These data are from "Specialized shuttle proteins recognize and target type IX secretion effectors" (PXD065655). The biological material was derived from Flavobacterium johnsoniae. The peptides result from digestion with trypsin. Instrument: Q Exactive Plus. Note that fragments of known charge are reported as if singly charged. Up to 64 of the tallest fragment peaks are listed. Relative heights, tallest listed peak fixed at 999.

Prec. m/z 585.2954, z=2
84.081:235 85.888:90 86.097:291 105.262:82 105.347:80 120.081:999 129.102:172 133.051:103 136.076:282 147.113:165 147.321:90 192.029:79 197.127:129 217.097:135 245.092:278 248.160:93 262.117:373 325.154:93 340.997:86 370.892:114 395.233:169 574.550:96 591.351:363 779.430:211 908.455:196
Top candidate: FNESTPVFTK (very strong, 99%)
Formula: C54H80N12O17
Intensity explained: 64%
Cleavages seen: 6 of 9
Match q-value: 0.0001
Marked peaks:
84.08 → imm(K-17)
120.08 → imm(F)
129.10 → y(1)-18
147.11 → y(1)
197.13 → int. PV
245.09 → b(2)-17
248.16 → y(2)
262.12 → b(2)
395.23 → y(3)
591.35 → y(5)
779.43 → y(7)